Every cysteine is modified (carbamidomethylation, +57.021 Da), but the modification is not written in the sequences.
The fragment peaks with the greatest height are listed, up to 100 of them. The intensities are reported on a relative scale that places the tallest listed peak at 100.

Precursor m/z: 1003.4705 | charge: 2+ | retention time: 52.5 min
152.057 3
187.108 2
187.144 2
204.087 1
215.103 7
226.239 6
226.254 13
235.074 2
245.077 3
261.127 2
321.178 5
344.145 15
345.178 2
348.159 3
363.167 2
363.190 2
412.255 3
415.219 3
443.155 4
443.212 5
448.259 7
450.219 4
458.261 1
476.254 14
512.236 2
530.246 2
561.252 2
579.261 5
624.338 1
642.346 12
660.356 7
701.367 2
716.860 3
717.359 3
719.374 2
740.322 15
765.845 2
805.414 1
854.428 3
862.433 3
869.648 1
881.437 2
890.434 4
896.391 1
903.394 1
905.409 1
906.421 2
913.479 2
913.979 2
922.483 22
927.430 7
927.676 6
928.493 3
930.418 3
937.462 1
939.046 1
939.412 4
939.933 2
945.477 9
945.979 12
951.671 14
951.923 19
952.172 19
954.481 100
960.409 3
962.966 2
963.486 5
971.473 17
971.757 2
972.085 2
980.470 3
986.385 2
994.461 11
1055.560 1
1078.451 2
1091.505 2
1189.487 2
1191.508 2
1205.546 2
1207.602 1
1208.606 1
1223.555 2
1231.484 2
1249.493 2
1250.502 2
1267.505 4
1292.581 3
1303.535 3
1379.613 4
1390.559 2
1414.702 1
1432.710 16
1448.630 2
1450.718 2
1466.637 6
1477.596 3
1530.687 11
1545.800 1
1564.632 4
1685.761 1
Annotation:
* 321.178 = y3 +SSK
* 450.219 = y4 +E
* 579.261 = y5 +E
* 854.428 = y7 +FK
* 1078.451 = y9 +GS(ph)
* 1530.687 = y13
* 765.845 = y13^2
* 939.412 = y16^2 +SM(ox)I
* 363.167 = b3 +KSM(ox)
* 476.254 = b4 +I
* 701.367 = b6 +PQ
* 928.493 = b8 +NL
* 1685.761 = b14
* 930.418 = b16^2 +SS
* 561.252 = y5-H2O
* 980.470 = y9-H3PO4
* 1207.602 = y11-H3PO4
* 1432.710 = y13-H3PO4
* 716.860 = y13-H3PO4^2
* 1545.800 = y14-H3PO4
* 890.434 = y16-H3PO4^2
* 412.255 = b4-CH4SO
* 881.437 = b16-H3PO4^2
* 448.259 = a4
* 954.481 = p-H3PO4^2
* 971.473 = p-CH4SO^2
* 994.461 = p-H2O^2
* 348.159 = int SM(ox)I
* 717.359 = y13-H3PO4^2 M+1
* 1208.606 = y11-H3PO4 M+1
Best candidate: KSM(ox)IPQNLGS(ph)FKEESSK, 0.99
Molecular formula: C82H137N22O32PS | Calculated mass: 2004.9228 Da | Bond coverage: 10 of 16 | Observed mass: 2004.926 Da

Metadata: Origin (species): Arabidopsis thaliana. Sample details: strain: Col-0; genotype: wild type; material: root; treatment: abscisic acid (ABA); dose: 50 µM; time: 0 min; extract: phosphopeptide enrichment (HAMMOC). The digest was prepared with trypsin. Instrument: Q Exactive, HCD.